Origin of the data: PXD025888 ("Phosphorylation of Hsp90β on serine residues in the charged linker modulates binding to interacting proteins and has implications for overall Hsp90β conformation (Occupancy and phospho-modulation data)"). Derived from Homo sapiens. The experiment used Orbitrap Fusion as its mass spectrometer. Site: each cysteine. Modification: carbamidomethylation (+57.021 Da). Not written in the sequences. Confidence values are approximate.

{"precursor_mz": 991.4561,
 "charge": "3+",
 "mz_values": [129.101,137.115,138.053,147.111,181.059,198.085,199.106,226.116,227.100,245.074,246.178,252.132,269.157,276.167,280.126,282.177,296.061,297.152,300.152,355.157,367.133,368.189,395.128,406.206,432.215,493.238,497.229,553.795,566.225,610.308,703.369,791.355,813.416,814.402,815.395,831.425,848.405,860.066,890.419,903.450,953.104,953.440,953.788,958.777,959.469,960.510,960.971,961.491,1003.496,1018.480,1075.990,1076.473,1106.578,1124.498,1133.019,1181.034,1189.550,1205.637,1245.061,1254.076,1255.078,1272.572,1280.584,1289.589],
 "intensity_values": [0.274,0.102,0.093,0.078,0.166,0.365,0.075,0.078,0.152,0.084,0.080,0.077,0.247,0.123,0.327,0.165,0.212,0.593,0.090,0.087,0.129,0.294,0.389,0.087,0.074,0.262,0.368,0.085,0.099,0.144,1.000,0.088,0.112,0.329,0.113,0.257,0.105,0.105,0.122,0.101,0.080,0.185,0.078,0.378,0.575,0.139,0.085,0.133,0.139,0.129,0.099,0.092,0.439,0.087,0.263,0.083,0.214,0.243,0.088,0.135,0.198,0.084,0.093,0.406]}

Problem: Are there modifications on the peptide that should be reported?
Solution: Yes. Mods: phosphorylation on S1.

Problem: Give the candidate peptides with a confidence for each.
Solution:
1) S(ph)QVAELNDDDKDDEIVFKQPISCVK (confident)

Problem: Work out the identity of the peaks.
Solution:
147.111 → y1
246.178 → y2
406.206 → y3
493.238 → y4
703.369 → y6
831.425 → y7
1106.578 → y9
553.795 → y9++
1205.637 → y10
903.450 → y15++
960.971 → y16++
1018.480 → y17++
1075.990 → y18++
1133.019 → y19++
1189.550 → y20++
1254.076 → y21++
1289.589 → y22++
860.066 → y22+++
296.061 → b2
395.128 → b3
129.101 → y1-H2O
813.416 → y7-H2O
814.402 → y7-NH3
1124.498 → y19-NH3++
1181.034 → y20-NH3++
1245.061 → y21-H2O++
1280.584 → y22-H2O++
198.085 → b2-H3PO4
297.152 → b3-H3PO4
368.189 → b4-H3PO4
497.229 → b5-H3PO4
610.308 → b6-H3PO4
367.133 → a3
958.777 → parent-H3PO4+++
226.116 → QP internal
245.074 → DE internal
276.167 → FK internal
300.152 → VAE internal
815.395 → y7-NH3 isotope
1076.473 → y18++ isotope